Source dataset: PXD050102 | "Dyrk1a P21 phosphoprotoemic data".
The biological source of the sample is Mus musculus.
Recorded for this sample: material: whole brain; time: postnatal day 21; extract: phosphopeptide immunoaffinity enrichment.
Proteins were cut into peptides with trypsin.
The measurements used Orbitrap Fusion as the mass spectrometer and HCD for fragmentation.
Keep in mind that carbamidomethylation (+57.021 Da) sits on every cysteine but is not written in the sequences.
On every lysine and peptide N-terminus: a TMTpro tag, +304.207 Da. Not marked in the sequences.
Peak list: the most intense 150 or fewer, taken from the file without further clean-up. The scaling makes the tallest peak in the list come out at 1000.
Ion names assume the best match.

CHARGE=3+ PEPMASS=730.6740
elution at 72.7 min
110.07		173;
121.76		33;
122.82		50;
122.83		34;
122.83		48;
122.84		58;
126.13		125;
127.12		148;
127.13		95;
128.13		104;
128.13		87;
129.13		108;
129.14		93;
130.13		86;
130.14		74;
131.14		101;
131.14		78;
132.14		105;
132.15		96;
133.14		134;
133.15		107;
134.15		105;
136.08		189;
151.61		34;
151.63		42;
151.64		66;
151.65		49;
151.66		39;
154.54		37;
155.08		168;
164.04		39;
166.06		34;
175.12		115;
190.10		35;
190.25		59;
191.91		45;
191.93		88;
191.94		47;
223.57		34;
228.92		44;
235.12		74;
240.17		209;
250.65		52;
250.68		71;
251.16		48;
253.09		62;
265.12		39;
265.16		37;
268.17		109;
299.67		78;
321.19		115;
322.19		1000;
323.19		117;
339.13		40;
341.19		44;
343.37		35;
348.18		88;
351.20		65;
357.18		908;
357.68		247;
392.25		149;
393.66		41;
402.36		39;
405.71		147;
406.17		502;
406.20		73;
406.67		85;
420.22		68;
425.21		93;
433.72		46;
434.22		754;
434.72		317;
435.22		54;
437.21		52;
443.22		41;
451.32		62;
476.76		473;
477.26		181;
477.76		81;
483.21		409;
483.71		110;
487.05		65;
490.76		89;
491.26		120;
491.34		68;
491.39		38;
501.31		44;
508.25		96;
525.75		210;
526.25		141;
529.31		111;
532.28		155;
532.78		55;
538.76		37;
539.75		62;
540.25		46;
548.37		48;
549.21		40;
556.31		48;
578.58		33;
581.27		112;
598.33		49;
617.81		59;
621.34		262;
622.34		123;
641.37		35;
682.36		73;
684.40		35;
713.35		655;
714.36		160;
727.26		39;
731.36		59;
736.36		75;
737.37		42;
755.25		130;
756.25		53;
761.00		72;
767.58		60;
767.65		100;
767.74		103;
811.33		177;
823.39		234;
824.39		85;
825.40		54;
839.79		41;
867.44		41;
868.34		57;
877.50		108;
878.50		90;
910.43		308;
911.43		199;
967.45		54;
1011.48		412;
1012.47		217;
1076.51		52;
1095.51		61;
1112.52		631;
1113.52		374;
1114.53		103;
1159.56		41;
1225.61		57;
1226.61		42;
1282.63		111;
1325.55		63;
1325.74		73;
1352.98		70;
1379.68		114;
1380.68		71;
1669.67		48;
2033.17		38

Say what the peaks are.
[(175.12, "y1 +R"), (322.19, "y2 +F"), (437.21, "y3 +D"), (508.25, "y4 +A"), (621.34, "y5 +I"), (736.36, "y6 +D"), (823.39, "y7 +S"), (910.43, "y8 +S"), (1011.48, "y9 +T"), (1112.52, "y10 +T"), (1225.61, "y11 +I"), (1282.63, "y12 +G"), (1379.68, "y13 +P"), (392.25, "b1 +S"), (529.31, "b2 +H"), (265.16, "b2^2+"), (811.33, "b4 +S[+79.9663]D"), (406.17, "b4^2+"), (483.21, "b6^2+ +PG"), (539.75, "b7^2+ +I"), (598.33, "b3-H3PO4"), (299.67, "b3-H3PO4^2+"), (713.35, "b4-H3PO4"), (357.18, "b4-H3PO4^2+"), (405.71, "b5-H3PO4^2+"), (867.44, "b6-H3PO4"), (434.22, "b6-H3PO4^2+"), (490.76, "b7-H3PO4^2+"), (581.27, "b8-H2O^2+"), (501.31, "a2"), (1095.51, "prec^2+"), (155.08, "internal PG"), (268.17, "internal PGI"), (110.07, "immonium H"), (126.13, "reporter ion"), (127.12, "reporter ion"), (127.13, "reporter ion"), (128.13, "reporter ion"), (128.13, "reporter ion"), (129.13, "reporter ion"), (129.14, "reporter ion"), (130.13, "reporter ion"), (130.14, "reporter ion"), (131.14, "reporter ion"), (131.14, "reporter ion"), (132.14, "reporter ion"), (132.15, "reporter ion"), (133.14, "reporter ion"), (133.15, "reporter ion"), (134.15, "reporter ion"), (323.19, "y2 13C"), (357.68, "b4-H3PO4^2+ 13C"), (406.67, "b4^2+ 13C"), (434.72, "b6-H3PO4^2+ 13C"), (435.22, "b6-H3PO4^2+ 13C2"), (483.71, "b6^2+ 13C"), (622.34, "y5 13C"), (714.36, "b4-H3PO4 13C"), (737.37, "y6 13C"), (824.39, "y7 13C"), (825.40, "y7 13C2"), (911.43, "y8 13C"), (1012.47, "y9 13C"), (1113.52, "y10 13C"), (1114.53, "y10 13C2"), (1226.61, "y11 13C"), (1380.68, "y13 13C")]

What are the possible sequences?
* SHS[+79.9663]DPGITTSSDIADFR [0.99]

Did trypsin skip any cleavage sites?
None were missed.

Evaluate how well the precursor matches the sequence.
With a calculated m/z of 730.6727, the error comes to +1.8 ppm.

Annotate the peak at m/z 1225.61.
At m/z 1225.61 the ion is y11, which denotes the last 11 residues (ITTSSDIADFR), charge 1+.